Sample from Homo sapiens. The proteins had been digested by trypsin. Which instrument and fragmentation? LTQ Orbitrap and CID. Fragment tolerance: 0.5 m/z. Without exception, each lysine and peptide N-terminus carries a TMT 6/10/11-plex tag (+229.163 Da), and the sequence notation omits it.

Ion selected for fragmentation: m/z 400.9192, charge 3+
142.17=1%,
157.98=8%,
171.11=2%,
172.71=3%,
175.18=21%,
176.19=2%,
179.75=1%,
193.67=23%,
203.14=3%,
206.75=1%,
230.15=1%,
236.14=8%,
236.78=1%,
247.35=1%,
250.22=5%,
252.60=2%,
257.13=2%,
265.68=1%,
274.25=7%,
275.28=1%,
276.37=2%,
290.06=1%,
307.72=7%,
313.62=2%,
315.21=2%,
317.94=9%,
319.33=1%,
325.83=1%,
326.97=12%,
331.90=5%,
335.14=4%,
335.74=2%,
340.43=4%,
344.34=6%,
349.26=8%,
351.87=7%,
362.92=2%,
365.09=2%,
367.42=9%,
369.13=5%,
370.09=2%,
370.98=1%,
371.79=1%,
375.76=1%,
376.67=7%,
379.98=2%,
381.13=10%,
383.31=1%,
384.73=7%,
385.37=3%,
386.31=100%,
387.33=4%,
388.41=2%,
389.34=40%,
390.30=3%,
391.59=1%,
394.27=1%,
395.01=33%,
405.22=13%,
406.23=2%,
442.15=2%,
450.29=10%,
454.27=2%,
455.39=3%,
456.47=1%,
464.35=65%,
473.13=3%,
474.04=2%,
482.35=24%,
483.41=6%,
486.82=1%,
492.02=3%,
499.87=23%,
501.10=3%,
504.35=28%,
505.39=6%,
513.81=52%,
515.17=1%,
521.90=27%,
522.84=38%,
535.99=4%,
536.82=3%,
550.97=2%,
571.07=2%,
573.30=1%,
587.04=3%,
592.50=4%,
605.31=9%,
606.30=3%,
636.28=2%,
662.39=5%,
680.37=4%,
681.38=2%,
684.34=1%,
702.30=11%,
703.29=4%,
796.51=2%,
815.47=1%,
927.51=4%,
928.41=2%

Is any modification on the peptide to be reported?
No.

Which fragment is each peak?
y1 +R 175.18
y2 +V 274.25
y3 +M 405.22
y4 +V 504.35
y5 +T 605.31
y6 +P 702.30
y6 2+ 351.87
b1 +R 386.31
b1 2+ 193.67
b4 2+ +LPT 349.26
b5 +V 796.51
b6 +M 927.51
b6 2+ 464.35
b7 2+ +V 513.81
y2-NH3 257.13
b2-NH3 482.35
p-H2O 3+ 395.01
b1 M+1 387.33
y3 M+1 406.23
b2-NH3 M+1 483.41
y4 M+1 505.39
y5 M+1 606.30
y6 M+1 703.29
b6 M+1 928.41

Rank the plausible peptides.
RLPTVMVR
Conf.: confident

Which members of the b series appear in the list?
b1, b4, b5, b6 and b7.

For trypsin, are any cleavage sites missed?
1: after R1.